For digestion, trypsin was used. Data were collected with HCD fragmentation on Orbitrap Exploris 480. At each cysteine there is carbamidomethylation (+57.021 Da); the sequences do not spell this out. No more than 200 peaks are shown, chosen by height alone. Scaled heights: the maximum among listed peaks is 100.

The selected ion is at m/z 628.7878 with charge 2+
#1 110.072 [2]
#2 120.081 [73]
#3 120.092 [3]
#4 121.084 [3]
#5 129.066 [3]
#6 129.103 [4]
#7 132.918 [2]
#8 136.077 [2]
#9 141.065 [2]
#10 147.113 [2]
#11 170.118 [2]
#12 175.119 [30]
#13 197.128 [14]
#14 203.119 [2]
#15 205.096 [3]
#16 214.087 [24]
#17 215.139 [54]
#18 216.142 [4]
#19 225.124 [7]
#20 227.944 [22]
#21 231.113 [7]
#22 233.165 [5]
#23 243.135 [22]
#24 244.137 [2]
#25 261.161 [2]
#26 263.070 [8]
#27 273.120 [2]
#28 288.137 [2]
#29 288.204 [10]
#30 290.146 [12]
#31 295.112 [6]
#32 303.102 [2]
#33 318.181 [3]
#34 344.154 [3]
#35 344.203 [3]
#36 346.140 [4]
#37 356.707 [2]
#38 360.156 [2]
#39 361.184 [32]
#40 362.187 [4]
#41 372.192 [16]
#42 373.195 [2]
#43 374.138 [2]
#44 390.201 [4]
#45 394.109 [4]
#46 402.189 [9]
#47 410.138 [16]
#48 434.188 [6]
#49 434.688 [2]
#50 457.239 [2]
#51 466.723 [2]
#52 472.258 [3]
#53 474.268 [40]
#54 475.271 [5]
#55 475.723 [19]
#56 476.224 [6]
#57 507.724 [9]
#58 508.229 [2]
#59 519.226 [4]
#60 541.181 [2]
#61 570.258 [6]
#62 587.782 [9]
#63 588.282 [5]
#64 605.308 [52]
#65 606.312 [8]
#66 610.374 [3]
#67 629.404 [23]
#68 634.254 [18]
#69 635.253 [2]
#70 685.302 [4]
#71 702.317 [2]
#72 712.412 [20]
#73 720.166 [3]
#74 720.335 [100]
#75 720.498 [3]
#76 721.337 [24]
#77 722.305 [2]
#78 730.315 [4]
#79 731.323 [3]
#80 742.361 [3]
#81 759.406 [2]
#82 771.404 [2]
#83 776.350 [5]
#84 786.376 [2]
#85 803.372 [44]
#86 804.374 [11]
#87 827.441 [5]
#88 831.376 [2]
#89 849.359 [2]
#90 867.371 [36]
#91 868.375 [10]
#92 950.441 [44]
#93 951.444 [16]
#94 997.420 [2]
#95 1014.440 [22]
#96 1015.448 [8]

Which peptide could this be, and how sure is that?
ELFM(ox)DMLADR
Confidence: firm, 99%
Lower-ranked matches: nothing close

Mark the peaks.
720.335 = y(6); 120.081 = imm F; 215.139 = a(2); 605.308 = y(5); 803.372 = y(7)-64; 950.441 = y(8)-64; 474.268 = y(4); 867.371 = y(7); 361.184 = y(3); 175.119 = y(1); 721.337 = y(6)+i; 1014.440 = y(8); 243.135 = b(2); 475.723 = y(8)-64^2; 634.254 = b(5)-18; 410.138 = int. FM(ox)D; 951.444 = y(8)-64+i; 372.192 = b(3)-18; 290.146 = y(2); 804.374 = y(7)-64+i; 868.375 = y(7)+i; 507.724 = y(8)^2; 402.189 = y(7)-64^2; 606.312 = y(5)+i; 263.070 = int. M(ox)D; 1015.448 = y(8)+i; 225.124 = b(2)-18; 434.188 = y(7)^2; 476.224 = y(8)-64^2+i; 295.112 = int. FM(ox); 233.165 = int. LF-28; 475.271 = y(4)+i; 216.142 = a(2)+i; 394.109 = int. M(ox)DM; 362.187 = y(3)+i; 519.226 = b(4)-18; 390.201 = b(3); 344.154 = y(3)-17; 121.084 = imm F+i; 261.161 = int. LF; 635.253 = b(5)-18+i; 849.359 = y(7)-18; 508.229 = y(8)^2+i; 434.688 = y(7)^2+i; 244.137 = b(2)+i; 541.181 = int. FM(ox)DM; 373.195 = b(3)-18+i; 457.239 = y(4)-17; 997.420 = y(8)-17; 273.120 = y(2)-17

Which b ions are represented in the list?
b2 and b3.

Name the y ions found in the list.
y1, y2, y3, y4, y5, y6, y7 and y8.

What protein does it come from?
Carboxylic ester hydrolase (LOC101715800, A0AAX6T9E6, Heterocephalus glaber), residues 413 to 422 (not unique: other genes encoding it, 2).